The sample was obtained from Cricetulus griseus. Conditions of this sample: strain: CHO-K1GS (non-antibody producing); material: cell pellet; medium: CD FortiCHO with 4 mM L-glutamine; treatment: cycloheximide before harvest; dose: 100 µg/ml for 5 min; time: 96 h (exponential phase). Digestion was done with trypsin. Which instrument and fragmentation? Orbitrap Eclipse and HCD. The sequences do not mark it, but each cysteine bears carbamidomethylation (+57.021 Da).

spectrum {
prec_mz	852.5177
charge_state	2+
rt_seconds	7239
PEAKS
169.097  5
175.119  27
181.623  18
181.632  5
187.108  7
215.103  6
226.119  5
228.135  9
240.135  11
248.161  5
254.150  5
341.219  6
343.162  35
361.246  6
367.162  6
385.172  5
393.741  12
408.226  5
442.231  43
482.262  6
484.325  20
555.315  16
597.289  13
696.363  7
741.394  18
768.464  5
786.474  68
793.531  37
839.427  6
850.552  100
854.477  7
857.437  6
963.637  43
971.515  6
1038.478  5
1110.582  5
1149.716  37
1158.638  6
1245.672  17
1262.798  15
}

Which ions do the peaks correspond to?
mz,ion
175.119,y1 +R
484.325,y4 +PVL
793.531,y7 +PVI
850.552,y8 +G
963.637,y9 +L
1149.716,y10 +W
1262.798,y11 +L
215.103,b2 +DV
343.162,b3 +Q
442.231,b4 +V
555.315,b5 +L
741.394,b6 +W
854.477,b7 +L
187.108,a2
228.135,int(VQ)
254.150,int(GPV)
341.219,int(QVL)

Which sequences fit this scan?
DVQVLWLGPVIPVLR, secure
Another precursor seems to contribute: EATTLANGVLASLNLPAAIEDVSGDTVPQSILTK (4+), giving y2 248.161, y3 361.246, y7 786.474, b9 857.437, y11 1158.638, y12 1245.672